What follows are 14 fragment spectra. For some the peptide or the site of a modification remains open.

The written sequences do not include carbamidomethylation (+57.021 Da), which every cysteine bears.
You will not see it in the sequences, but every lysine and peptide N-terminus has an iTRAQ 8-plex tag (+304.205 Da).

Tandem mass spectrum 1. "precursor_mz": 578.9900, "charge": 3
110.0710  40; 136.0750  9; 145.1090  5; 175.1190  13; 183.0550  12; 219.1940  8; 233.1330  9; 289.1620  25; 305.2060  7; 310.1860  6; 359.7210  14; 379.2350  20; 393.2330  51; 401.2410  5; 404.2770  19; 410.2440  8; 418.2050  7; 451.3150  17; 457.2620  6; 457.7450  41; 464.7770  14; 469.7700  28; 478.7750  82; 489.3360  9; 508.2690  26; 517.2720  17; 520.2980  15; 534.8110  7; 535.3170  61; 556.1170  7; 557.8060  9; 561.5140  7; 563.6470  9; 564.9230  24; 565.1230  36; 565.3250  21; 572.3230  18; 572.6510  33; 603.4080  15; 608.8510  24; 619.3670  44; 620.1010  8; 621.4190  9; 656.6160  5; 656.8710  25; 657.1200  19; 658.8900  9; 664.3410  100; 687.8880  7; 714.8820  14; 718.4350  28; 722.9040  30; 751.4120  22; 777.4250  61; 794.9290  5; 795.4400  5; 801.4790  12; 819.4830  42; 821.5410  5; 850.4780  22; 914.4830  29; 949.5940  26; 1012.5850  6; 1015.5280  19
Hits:
1. GSAVVTHLFVENR picked at isotope +2 - 0.99
Annotation: {"y(1)+": 175.1190, "y(2)+": 289.1620, "y(3)+": 418.2050, "y(4)+": 517.2720, "y(5)+": 664.3410, "y(6)+": 777.4250, "y(7)+": 914.4830, "y(7)++": 457.7450, "y(8)+": 1015.5280, "y(8)++": 508.2690, "y(9)++": 557.8060, "b(3)+": 520.2980, "b(4)+": 619.3670, "b(5)+": 718.4350, "b(6)+": 819.4830, "b(7)++": 478.7750, "b(8)++": 535.3170, "b(9)++": 608.8510, "b(11)++": 722.9040, "b(6)-H2O+": 801.4790, "b(7)-H2O++": 469.7700, "precursor-H2O+++": 572.3230, "precursor-NH3+++": 572.6510, "imm. H": 110.0710}

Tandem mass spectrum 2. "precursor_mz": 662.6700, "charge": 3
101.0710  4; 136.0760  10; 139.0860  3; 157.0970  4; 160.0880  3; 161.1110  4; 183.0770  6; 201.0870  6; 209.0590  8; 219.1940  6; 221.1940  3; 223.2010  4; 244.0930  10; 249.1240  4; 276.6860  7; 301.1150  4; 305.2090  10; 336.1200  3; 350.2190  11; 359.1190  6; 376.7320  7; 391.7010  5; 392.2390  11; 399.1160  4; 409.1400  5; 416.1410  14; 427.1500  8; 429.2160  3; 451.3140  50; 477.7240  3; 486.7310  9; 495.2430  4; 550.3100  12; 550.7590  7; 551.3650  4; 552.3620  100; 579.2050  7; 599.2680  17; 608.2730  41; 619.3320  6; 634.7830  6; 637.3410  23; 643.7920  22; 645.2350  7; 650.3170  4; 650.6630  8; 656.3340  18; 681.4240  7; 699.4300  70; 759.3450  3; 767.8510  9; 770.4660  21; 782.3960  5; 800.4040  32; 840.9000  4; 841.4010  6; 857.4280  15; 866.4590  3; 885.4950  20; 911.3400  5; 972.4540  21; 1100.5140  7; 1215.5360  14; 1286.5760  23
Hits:
1. SGTSYGDQDAFTK picked at isotope +1 - 0.99
Annotation: {"y(1)+": 451.3140, "y(2)+": 552.3620, "y(2)++": 276.6860, "y(3)+": 699.4300, "y(3)++": 350.2190, "y(4)+": 770.4660, "y(5)+": 885.4950, "b(1)+": 392.2390, "b(3)+": 550.3100, "b(4)+": 637.3410, "b(5)+": 800.4040, "b(6)+": 857.4280, "b(7)+": 972.4540, "b(8)+": 1100.5140, "b(9)+": 1215.5360, "b(10)+": 1286.5760, "y(3)-H2O+": 681.4240, "y(4)-H2O++": 376.7320, "b(4)-H2O+": 619.3320, "b(5)-H2O+": 782.3960, "precursor-H2O+++": 656.3340, "internal-DQ": 244.0930, "internal-FT": 249.1240, "internal-GDQ": 301.1150, "internal-YGD": 336.1200, "internal-DQD": 359.1190, "internal-GDQD": 416.1410, "imm. Q": 101.0710, "imm. Y": 136.0760, "intact tag": 305.2090}

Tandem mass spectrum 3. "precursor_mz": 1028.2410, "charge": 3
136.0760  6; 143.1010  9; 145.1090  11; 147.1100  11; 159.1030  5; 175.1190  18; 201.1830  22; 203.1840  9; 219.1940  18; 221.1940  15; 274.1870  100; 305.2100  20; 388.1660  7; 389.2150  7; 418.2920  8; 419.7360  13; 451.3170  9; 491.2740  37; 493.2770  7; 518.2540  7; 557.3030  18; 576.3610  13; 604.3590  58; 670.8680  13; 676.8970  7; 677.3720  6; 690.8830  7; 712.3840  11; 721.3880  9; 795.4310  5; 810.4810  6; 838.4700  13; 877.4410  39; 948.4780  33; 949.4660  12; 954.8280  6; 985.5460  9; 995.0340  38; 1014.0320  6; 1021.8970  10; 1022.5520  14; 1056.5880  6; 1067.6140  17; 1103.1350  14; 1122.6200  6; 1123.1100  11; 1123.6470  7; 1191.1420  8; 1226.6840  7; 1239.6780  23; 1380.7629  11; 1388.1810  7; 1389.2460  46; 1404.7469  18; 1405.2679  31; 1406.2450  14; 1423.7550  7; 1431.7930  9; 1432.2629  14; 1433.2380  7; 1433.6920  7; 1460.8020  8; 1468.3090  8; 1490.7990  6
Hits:
1. GELPHFAGINTFLKAPYVEDVR picked at isotope +1 - 0.99
Annotation: {"y(1)+": 175.1190, "y(2)+": 274.1870, "y(3)+": 389.2150, "y(4)+": 518.2540, "y(7)+": 877.4410, "y(8)+": 948.4780, "y(9)+": 1380.7629, "y(9)++": 690.8830, "y(17)++": 1122.6200, "y(18)++": 1191.1420, "y(19)++": 1239.6780, "b(2)+": 491.2740, "b(3)+": 604.3590, "b(5)+": 838.4700, "b(5)++": 419.7360, "b(6)+": 985.5460, "b(6)++": 493.2770, "b(7)+": 1056.5880, "b(8)++": 557.3030, "b(9)+": 1226.6840, "b(10)++": 670.8680, "b(11)++": 721.3880, "b(14)++": 1067.6140, "b(15)++": 1103.1350, "b(20)++": 1404.7469, "b(11)-H2O+": 1423.7550, "b(11)-H2O++": 712.3840, "a(3)+": 576.3610, "a(5)+": 810.4810, "precursor-H2O+++": 1021.8970, "imm. Y": 136.0760, "intact tag": 305.2100}

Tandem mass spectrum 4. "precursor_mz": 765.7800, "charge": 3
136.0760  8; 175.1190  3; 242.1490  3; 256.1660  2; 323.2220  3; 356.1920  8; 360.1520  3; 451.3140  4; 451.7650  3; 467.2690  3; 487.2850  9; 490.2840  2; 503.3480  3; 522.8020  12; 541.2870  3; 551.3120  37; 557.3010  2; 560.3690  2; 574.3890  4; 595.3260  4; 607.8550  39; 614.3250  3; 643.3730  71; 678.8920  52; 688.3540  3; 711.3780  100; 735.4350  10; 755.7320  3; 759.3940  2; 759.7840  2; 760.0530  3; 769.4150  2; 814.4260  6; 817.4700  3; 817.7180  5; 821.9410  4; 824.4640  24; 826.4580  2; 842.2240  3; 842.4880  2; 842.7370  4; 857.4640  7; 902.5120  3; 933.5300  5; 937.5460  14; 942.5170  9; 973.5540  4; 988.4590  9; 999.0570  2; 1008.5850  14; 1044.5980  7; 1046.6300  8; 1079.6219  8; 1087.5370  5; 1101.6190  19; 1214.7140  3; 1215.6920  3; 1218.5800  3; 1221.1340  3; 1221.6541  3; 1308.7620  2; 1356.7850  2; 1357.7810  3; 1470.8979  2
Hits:
1. VVVEGGGAAGLAALLPGGPLDR picked at isotope +2 - 0.99
Annotation: {"y(1)+": 175.1190, "y(5)+": 557.3010, "y(6)+": 614.3250, "y(7)+": 711.3780, "y(7)++": 356.1920, "y(8)+": 824.4640, "y(9)+": 937.5460, "y(10)+": 1008.5850, "y(11)+": 1079.6219, "b(2)+": 503.3480, "b(7)+": 902.5120, "b(8)+": 973.5540, "b(9)+": 1044.5980, "b(10)+": 1101.6190, "b(11)+": 1214.7140, "b(13)+": 1356.7850, "internal-AGL": 242.1490, "internal-LAA": 256.1660, "b(13)+ 13C": 1357.7810}

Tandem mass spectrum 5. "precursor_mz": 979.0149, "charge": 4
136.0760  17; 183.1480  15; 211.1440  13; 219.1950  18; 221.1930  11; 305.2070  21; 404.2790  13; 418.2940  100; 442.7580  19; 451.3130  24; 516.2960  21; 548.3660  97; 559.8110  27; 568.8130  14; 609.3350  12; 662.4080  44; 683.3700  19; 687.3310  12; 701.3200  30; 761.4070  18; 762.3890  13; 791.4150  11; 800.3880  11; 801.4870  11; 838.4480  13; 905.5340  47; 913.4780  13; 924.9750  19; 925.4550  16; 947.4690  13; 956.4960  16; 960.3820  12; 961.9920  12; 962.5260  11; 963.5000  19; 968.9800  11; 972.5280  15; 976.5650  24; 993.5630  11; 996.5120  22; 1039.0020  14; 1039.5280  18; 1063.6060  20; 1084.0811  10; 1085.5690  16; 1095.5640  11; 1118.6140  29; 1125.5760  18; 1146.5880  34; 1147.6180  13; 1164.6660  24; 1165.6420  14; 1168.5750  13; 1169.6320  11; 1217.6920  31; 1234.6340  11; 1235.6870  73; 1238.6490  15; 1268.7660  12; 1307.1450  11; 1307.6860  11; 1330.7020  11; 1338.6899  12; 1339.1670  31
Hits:
1. IPAQSTFSVPIYGGIFNNM[+15.9949]EFLTSAGSVNPK picked at isotope +2 - 0.30
2. IPAQSTFSVPIYGGIFN[+0.9840]NM[+15.9949]EFLTSAGSVNPK picked at isotope +1 - 0.30
3. IPAQSTFSVPIYGGIFNN[+0.9840]M[+15.9949]EFLTSAGSVNPK picked at isotope +1 - 0.25
4. other - 0.15
Deamidation and a 13C precursor both add about 1 Da.
Annotation for the first candidate: {"y(1)+": 451.3130, "y(2)+": 548.3660, "y(3)+": 662.4080, "y(6)+": 905.5340, "y(7)+": 976.5650, "y(8)+": 1063.6060, "y(9)+": 1164.6660, "y(22)++": 1338.6899, "b(1)+": 418.2940, "b(5)+": 801.4870, "b(9)+": 1235.6870, "y(9)-NH3+": 1147.6180, "b(8)-H2O+": 1118.6140, "b(9)-H2O+": 1217.6920, "internal-PI-CO": 183.1480, "internal-PI": 211.1440, "imm. Y": 136.0760}

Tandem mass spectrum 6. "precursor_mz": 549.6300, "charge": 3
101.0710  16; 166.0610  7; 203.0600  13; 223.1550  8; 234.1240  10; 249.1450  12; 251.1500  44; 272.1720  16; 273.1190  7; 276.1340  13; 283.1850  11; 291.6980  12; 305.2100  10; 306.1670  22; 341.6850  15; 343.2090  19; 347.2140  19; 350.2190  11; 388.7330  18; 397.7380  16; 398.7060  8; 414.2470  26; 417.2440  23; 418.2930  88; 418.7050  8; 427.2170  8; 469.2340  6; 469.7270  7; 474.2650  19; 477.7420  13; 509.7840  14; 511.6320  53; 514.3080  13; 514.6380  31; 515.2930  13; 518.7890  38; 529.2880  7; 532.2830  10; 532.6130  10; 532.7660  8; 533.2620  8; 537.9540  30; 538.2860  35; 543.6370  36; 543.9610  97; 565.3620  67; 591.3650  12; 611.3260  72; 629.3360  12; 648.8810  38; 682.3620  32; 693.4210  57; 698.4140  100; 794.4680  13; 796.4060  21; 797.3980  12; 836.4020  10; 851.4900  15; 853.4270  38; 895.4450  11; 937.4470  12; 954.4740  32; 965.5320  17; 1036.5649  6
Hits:
1. LFQTGNANT[-18.0106]AAPR - 0.55
2. other - 0.45
Annotation: {"y(2)+": 272.1720, "y(3)+": 343.2090, "y(4)+": 414.2470, "y(5)++": 249.1450, "y(6)+": 611.3260, "y(6)++": 306.1670, "y(7)+": 682.3620, "y(7)++": 341.6850, "y(8)+": 796.4060, "y(8)++": 398.7060, "y(9)+": 853.4270, "y(9)++": 427.2170, "y(10)+": 954.4740, "y(10)++": 477.7420, "b(1)+": 418.2930, "b(2)+": 565.3620, "b(3)+": 693.4210, "b(4)+": 794.4680, "b(5)+": 851.4900, "b(6)+": 965.5320, "b(7)+": 1036.5649, "y(9)-NH3+": 836.4020, "y(9)-NH3++": 418.7050, "y(10)-NH3+": 937.4470, "y(10)-NH3++": 469.2340, "y(11)-H2O++": 532.7660, "y(11)-NH3++": 533.2620, "precursor-H2O+++": 543.6370, "precursor-NH3+++": 543.9610, "internal-TGN": 273.1190, "internal-FQ": 276.1340, "imm. Q": 101.0710, "intact tag": 305.2100}

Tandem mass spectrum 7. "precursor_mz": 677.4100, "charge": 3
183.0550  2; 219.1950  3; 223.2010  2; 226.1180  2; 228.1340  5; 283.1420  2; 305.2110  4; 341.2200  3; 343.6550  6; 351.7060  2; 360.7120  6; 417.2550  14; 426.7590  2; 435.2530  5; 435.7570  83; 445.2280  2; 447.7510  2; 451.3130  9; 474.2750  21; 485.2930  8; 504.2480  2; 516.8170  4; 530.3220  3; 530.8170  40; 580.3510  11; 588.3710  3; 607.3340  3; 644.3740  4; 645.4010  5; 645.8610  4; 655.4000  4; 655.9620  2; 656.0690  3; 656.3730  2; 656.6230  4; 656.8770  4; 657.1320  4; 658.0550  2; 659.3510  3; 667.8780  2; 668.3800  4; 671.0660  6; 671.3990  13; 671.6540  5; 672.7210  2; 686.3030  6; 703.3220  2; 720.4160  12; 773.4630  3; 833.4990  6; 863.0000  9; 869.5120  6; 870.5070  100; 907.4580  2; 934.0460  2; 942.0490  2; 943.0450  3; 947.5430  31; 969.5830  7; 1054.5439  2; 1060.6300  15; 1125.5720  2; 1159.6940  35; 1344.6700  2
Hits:
1. SNTILNIVPQGHK picked at isotope +1 - 0.99
Annotation: {"y(1)+": 451.3130, "y(2)+": 588.3710, "y(3)+": 645.4010, "y(4)+": 773.4630, "y(5)+": 870.5070, "y(5)++": 435.7570, "y(6)+": 969.5830, "y(6)++": 485.2930, "y(9)++": 655.4000, "b(3)+": 607.3340, "b(4)+": 720.4160, "b(5)+": 833.4990, "b(6)+": 947.5430, "b(7)+": 1060.6300, "b(8)+": 1159.6940, "precursor-H2O+++": 671.0660, "precursor-NH3+++": 671.3990, "internal-PQ": 226.1180, "internal-LN": 228.1340, "internal-ILN": 341.2200, "intact tag": 305.2110}

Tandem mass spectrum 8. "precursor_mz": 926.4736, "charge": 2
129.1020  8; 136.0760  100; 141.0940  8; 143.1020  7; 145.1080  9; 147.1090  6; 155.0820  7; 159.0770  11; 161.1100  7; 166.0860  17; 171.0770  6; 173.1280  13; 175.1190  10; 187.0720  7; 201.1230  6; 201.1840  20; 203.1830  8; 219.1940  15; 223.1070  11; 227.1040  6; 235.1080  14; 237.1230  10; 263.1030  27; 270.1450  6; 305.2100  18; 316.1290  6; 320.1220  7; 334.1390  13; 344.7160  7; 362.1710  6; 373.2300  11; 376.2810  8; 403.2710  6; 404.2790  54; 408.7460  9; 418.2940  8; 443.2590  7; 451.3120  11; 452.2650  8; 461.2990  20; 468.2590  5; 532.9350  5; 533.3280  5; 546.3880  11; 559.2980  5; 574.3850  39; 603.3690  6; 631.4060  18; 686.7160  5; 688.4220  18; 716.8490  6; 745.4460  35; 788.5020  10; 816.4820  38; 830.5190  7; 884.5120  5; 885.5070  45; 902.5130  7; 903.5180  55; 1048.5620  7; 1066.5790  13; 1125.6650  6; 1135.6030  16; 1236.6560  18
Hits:
1. VGLGGGASYSTVFDAF - 0.99
Annotation: {"y(1)+": 166.0860, "y(2)+": 237.1230, "b(1)+": 404.2790, "b(2)+": 461.2990, "b(3)+": 574.3850, "b(4)+": 631.4060, "b(5)+": 688.4220, "b(6)+": 745.4460, "b(7)+": 816.4820, "b(8)+": 903.5180, "b(9)+": 1066.5790, "y(3)-H2O+": 334.1390, "b(8)-H2O+": 885.5070, "b(9)-H2O+": 1048.5620, "b(10)-H2O+": 1135.6030, "b(11)-H2O+": 1236.6560, "a(1)+": 376.2810, "a(3)+": 546.3880, "internal-AS": 159.0770, "internal-TV-CO": 173.1280, "internal-DA": 187.0720, "internal-TV": 201.1230, "internal-FD-CO": 235.1080, "internal-FD": 263.1030, "internal-VFD": 362.1710, "imm. Y": 136.0760, "intact tag": 305.2100}

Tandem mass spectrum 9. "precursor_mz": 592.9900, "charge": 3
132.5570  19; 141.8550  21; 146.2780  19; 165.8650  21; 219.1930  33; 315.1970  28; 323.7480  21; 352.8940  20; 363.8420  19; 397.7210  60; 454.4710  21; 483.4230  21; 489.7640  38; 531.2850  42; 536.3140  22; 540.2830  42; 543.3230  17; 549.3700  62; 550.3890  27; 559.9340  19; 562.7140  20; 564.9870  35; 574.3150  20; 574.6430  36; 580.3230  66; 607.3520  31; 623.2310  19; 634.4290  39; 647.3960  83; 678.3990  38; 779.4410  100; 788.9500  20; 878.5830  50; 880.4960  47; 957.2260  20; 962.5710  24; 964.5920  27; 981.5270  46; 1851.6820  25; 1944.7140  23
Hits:
1. AATVM[+15.9949]TTTAATLFR picked at isotope +2 - 0.99
Annotation: {"y(4)+": 536.3140, "y(5)+": 607.3520, "y(6)+": 678.3990, "y(7)+": 779.4410, "y(8)+": 880.4960, "y(9)+": 981.5270, "b(4)+": 647.3960}

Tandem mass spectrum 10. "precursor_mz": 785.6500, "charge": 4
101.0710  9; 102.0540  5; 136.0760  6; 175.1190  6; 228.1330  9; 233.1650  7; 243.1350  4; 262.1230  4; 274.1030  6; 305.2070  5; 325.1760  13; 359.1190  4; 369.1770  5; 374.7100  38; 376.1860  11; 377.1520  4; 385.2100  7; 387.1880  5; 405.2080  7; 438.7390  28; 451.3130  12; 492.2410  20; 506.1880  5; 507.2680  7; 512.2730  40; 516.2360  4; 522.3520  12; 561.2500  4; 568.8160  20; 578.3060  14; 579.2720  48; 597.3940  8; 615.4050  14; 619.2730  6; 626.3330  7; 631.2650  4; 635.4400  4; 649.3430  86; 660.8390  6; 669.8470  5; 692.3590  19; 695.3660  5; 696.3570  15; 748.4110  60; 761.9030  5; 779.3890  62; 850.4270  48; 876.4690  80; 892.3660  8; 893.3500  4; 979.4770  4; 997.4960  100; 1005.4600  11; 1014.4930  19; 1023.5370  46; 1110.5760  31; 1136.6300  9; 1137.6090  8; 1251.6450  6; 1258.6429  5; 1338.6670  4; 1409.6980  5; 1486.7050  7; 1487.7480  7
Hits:
1. SDAAVQFIDSALEDNFIFASLSSTER picked at isotope +2 - 0.99
Annotation: {"y(1)+": 175.1190, "y(3)+": 405.2080, "y(4)+": 492.2410, "y(5)+": 579.2720, "y(6)+": 692.3590, "y(7)+": 779.3890, "y(8)+": 850.4270, "y(9)+": 997.4960, "y(10)+": 1110.5760, "y(13)+": 1486.7050, "b(2)+": 507.2680, "b(3)+": 578.3060, "b(4)+": 649.3430, "b(5)+": 748.4110, "b(6)+": 876.4690, "b(7)+": 1023.5370, "b(8)+": 1136.6300, "b(9)+": 1251.6450, "b(10)+": 1338.6670, "b(11)+": 1409.6980, "y(9)-H2O+": 979.4770, "internal-VQ": 228.1330, "internal-LE": 243.1350, "internal-DSA": 274.1030, "internal-EDN": 359.1190, "internal-FID": 376.1860, "internal-IDSA": 387.1880, "internal-EDNF": 506.1880, "imm. Q": 101.0710, "imm. E": 102.0540}

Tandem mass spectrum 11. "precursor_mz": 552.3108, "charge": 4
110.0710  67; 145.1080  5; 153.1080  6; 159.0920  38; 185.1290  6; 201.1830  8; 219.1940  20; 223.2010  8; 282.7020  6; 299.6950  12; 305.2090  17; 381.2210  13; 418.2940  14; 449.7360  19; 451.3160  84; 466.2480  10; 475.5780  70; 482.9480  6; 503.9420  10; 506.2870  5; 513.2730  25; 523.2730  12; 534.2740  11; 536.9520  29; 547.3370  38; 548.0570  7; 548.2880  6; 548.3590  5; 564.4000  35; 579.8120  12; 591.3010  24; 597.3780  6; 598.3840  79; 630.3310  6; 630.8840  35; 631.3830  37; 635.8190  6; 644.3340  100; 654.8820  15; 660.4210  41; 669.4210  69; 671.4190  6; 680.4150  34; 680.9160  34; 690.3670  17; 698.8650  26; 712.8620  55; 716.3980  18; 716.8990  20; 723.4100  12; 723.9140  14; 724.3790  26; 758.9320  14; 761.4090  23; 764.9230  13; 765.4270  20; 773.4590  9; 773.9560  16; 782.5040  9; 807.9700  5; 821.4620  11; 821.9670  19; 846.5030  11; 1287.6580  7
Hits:
1. NN[+0.9840]GVAHFLEHLAFK - 0.80
2. N[+0.9840]NGVAHFLEHLAFK - 0.15
The doubt is over which residue is modified.
Annotation for the first candidate: {"y(1)+": 451.3160, "y(2)+": 598.3840, "y(2)++": 299.6950, "y(3)+": 669.4210, "y(4)+": 782.5040, "y(8)++": 654.8820, "y(9)++": 723.4100, "y(10)++": 758.9320, "y(10)+++": 506.2870, "b(2)+": 534.2740, "b(3)+": 591.3010, "b(4)+": 690.3670, "b(5)+": 761.4090, "b(6)++": 449.7360, "b(7)++": 523.2730, "b(8)++": 579.8120, "b(9)+": 1287.6580, "b(9)++": 644.3340, "b(10)++": 712.8620, "b(10)+++": 475.5780, "b(11)+++": 513.2730, "b(12)+++": 536.9520, "b(9)-NH3++": 635.8190, "precursor-NH3++++": 548.0570, "internal-LA": 185.1290, "imm. H": 110.0710, "intact tag": 305.2090, "y(9)++ 13C": 723.9140}

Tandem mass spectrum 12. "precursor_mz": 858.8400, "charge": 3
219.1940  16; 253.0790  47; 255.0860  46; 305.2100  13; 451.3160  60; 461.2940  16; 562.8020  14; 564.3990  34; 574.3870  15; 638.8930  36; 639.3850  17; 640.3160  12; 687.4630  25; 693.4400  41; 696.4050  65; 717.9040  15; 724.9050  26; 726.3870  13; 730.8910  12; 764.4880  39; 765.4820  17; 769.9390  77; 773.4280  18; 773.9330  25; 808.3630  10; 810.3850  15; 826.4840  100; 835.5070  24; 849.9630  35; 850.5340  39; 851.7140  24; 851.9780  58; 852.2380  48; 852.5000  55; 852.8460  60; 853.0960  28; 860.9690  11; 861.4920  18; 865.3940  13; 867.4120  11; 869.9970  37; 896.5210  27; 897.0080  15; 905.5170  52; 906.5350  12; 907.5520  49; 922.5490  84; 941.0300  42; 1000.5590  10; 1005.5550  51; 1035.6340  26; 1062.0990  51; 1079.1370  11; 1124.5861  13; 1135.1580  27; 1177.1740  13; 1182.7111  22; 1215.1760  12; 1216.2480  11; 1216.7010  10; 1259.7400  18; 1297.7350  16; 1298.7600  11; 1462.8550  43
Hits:
1. LRPGGILAGHDFLSAAEIK picked at isotope +1 - 0.99
Annotation: {"y(1)+": 451.3160, "y(2)+": 564.3990, "y(3)+": 693.4400, "y(4)+": 764.4880, "y(5)+": 835.5070, "y(6)+": 922.5490, "y(7)+": 1035.6340, "y(8)+": 1182.7111, "y(9)+": 1297.7350, "y(10)++": 717.9040, "y(17)++": 1000.5590, "b(2)+": 574.3870, "b(10)++": 638.8930, "b(11)++": 696.4050, "b(12)++": 769.9390, "b(13)++": 826.4840, "b(14)++": 869.9970, "b(15)++": 905.5170, "b(16)++": 941.0300, "b(17)++": 1005.5550, "b(18)++": 1062.0990, "b(10)-NH3+": 1259.7400, "b(14)-NH3++": 861.4920, "b(15)-H2O++": 896.5210, "b(15)-NH3++": 897.0080, "precursor-H2O+++": 852.5000, "intact tag": 305.2100}

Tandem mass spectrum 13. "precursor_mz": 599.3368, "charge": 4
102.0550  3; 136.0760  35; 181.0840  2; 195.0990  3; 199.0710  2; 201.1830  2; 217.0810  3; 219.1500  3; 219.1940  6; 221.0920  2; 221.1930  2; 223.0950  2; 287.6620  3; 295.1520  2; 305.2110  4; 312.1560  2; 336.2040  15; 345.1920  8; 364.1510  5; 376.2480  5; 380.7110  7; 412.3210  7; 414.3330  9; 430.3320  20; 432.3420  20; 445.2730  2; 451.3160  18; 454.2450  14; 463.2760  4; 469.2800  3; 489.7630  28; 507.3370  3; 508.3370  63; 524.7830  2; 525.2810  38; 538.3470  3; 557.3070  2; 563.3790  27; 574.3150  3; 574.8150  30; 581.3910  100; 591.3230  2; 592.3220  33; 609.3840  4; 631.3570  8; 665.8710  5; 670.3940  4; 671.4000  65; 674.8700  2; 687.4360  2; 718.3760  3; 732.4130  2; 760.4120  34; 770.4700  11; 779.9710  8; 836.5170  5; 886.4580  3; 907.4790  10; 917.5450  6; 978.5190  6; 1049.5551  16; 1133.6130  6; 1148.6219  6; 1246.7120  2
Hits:
1. ASEPAFAAVLSQ[+0.9840]FVYGK - 0.60
2. ASEPAFAAVLSQFVYGK picked at isotope +1 - 0.30
Deamidation and a 13C precursor both add about 1 Da.
Annotation for the first candidate: {"y(1)+": 451.3160, "y(2)+": 508.3370, "y(3)+": 671.4000, "y(3)++": 336.2040, "y(4)+": 770.4700, "y(5)+": 917.5450, "y(7)+": 1133.6130, "b(1)+": 376.2480, "b(2)+": 463.2760, "b(3)+": 592.3220, "b(5)+": 760.4120, "b(6)+": 907.4790, "b(7)+": 978.5190, "b(8)+": 1049.5551, "b(9)+": 1148.6219, "b(2)-H2O+": 445.2730, "b(3)-H2O+": 574.3150, "a(5)+": 732.4130, "internal-SE-H2O": 199.0710, "internal-SE": 217.0810, "internal-YG": 221.0920, "internal-SQ[+0.9840]F": 364.1510, "internal-PAFAAV": 557.3070, "imm. E": 102.0550, "imm. Y": 136.0760, "intact tag": 305.2110}

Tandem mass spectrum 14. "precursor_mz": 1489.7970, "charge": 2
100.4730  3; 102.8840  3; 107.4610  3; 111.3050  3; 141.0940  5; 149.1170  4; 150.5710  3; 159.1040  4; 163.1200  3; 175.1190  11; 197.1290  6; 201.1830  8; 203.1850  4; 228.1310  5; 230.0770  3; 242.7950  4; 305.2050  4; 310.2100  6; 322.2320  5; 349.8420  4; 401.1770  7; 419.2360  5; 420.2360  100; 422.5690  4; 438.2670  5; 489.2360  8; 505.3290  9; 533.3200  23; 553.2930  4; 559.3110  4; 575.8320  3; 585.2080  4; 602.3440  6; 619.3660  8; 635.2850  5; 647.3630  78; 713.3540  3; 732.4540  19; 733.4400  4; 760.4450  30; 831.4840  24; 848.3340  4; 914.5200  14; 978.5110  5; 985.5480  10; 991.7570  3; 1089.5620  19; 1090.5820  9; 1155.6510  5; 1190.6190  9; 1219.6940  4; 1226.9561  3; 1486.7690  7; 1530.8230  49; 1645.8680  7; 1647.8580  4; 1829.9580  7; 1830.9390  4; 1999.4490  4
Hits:
1. DINIAM[+15.9949]AVAIDGGLITPVLQYANER picked at isotope +1 - 0.99
Annotation: {"y(1)+": 175.1190, "y(4)+": 489.2360, "y(9)+": 1089.5620, "y(10)+": 1190.6190, "y(14)+": 1530.8230, "y(15)+": 1645.8680, "y(17)+": 1829.9580, "b(1)+": 420.2360, "b(2)+": 533.3200, "b(3)+": 647.3630, "b(4)+": 760.4450, "b(5)+": 831.4840, "b(6)+": 978.5110, "y(3)-NH3+": 401.1770, "y(5)-NH3+": 635.2850, "b(6)-CH4SO+": 914.5200, "b(12)-H2O+": 1486.7690, "a(2)+": 505.3290, "a(3)+": 619.3660, "a(4)+": 732.4540, "internal-PV": 197.1290, "internal-IN": 228.1310, "internal-DGG": 230.0770, "internal-PVL": 310.2100, "internal-PVLQ": 438.2670}

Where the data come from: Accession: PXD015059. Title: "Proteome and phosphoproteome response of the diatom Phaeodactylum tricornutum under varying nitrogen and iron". This one is from Phaeodactylum tricornutum. The diatom Phaeodactylum tricornutum was grown under varying iron levels over a diel cycle, or under short-term nitrogen changes with different nitrogen sources. The proteome and phosphoproteome were profiled with iTRAQ labelling to find phosphorylation changes tied to nutrient status. The protease here was trypsin. Analysis was carried out on LTQ Orbitrap Velos.